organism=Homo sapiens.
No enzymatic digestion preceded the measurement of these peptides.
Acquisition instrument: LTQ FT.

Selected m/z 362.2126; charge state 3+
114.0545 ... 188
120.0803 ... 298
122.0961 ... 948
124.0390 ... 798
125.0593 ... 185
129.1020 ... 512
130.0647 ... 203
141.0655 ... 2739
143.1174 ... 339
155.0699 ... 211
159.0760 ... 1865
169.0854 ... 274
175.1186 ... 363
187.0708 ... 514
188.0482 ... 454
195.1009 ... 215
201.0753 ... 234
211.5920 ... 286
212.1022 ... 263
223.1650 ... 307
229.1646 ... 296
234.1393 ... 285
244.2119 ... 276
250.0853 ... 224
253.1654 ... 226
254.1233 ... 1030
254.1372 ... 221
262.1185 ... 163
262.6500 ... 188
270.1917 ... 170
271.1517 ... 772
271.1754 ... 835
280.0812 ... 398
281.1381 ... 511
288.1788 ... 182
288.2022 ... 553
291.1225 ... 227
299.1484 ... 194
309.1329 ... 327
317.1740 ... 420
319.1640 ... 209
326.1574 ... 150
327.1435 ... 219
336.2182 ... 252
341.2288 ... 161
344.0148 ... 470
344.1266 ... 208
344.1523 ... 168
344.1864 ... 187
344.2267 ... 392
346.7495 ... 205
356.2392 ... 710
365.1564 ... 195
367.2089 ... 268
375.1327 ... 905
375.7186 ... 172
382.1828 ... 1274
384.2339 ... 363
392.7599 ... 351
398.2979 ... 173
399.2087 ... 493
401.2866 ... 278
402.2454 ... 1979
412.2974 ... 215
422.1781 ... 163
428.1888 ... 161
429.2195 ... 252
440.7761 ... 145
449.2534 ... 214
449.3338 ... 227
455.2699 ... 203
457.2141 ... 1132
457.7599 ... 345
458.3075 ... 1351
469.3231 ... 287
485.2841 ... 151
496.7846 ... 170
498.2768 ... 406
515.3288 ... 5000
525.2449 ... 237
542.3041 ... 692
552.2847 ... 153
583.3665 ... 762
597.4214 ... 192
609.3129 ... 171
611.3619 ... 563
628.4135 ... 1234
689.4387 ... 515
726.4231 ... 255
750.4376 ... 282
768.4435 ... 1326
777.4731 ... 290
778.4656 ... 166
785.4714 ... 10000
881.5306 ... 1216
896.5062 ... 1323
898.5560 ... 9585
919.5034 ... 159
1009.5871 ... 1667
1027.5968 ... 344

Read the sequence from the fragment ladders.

The precursor has m/z 362.2126 and charge 3+, which gives a neutral mass of 1083.616 Da.

Stepping through the y ions from the C-terminus, beginning from water plus a proton (19.018):
y2 288.2022: +269.1844 = possibly L/I + R (order not shown)
y3 401.2866: +113.0844 = L/I
y4 458.3075: +57.0209 = G
y5 515.3288: +57.0213 = G
y6 628.4135: +113.0847 = L/I
y8 898.5560: +270.1425 = possibly N + R (order not shown)
y9 1027.5968: +129.0408 = E
Step from the last y ion to MH+: 57.03 = G

From the N-terminus, the b series, with one proton (1.007) as its origin:
b? 187.0708: +186.0635 = possibly W, or A + D, or E + G (order not shown)
b? 457.2141: +270.1433 = possibly N + R (order not shown)

These steps get as far as GE(270.1433 Da)LGGL(269.1844 Da), leaving the gaps open. Mass does not tell L from I, so L stands for either.

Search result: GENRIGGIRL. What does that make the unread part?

- NR: calculated 270.144, observed 270.1433
- RL: calculated 269.185, observed 269.1844
Whole peptide: calculated 1083.615 Da, measured 1083.616.

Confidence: 0.99
Fragment matches: a2 = 159.0760 | b2 = 187.0708 | y2-18 = 270.1917 | y2-17 = 271.1754 | y2 = 288.2022 | int NRI = 384.2339 | y7^2 = 392.7599 | y3 = 401.2866 | a4 = 429.2195 | b4 = 457.2141 | y4 = 458.3075 | y5 = 515.3288 | b5-18 = 552.2847 | b6-18 = 609.3129 | y6 = 628.4135 | y8-17 = 881.5306 | y8 = 898.5560 | y9-18 = 1009.5871 | y9 = 1027.5968